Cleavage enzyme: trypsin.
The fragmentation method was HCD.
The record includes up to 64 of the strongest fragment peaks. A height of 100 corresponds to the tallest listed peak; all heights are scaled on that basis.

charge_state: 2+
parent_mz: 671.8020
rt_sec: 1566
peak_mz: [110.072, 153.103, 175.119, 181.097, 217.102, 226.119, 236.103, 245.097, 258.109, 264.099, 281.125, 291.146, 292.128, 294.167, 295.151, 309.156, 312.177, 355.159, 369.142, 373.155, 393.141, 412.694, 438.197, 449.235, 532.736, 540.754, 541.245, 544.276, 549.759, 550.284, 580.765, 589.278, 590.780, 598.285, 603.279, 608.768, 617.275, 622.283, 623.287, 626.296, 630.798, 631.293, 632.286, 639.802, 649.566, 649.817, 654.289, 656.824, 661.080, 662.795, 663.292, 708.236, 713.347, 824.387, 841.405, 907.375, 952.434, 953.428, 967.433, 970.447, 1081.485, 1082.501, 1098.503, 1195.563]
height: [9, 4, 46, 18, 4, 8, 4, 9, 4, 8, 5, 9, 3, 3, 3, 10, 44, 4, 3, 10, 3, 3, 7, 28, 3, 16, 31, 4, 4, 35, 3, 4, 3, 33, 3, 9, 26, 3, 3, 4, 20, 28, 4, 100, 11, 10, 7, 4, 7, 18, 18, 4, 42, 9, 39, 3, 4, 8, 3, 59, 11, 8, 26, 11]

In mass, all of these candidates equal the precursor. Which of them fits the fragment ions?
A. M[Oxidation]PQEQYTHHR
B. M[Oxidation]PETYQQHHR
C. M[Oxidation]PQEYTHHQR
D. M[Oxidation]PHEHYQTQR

A (M[Oxidation]PQEQYTHHR).

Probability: 0.99
Fragment annotation:
| m/z | ion |
|---|---|
| 110.072 | imm H |
| 175.119 | y1 |
| 181.097 | b2-CH4SO |
| 217.102 | a2 |
| 226.119 | int. PQ |
| 245.097 | b2 |
| 258.109 | int. QE |
| 292.128 | int. QY |
| 294.167 | y2-H2O |
| 295.151 | y2-NH3 |
| 309.156 | b3-CH4SO |
| 312.177 | y2 |
| 355.159 | int. PQE |
| 373.155 | b3 |
| 412.694 | y6-NH3^2 |
| 438.197 | b4-CH4SO |
| 449.235 | y3 |
| 540.754 | y8-H2O^2 |
| 541.245 | y8-NH3^2 |
| 549.759 | y8^2 |
| 550.284 | y4 |
| 589.278 | y9-H2O^2 |
| 598.285 | y9^2 |
| 639.802 | precursor-CH4SO^2 |
| 662.795 | precursor-H2O^2 |
| 663.292 | precursor-NH3^2 |
| 713.347 | y5 |
| 824.387 | y6-NH3 |
| 841.405 | y6 |
| 952.434 | y7-H2O |
| 953.428 | y7-NH3 |
| 970.447 | y7 |
| 1081.485 | y8-NH3 |
| 1098.503 | y8 |
| 1195.563 | y9 |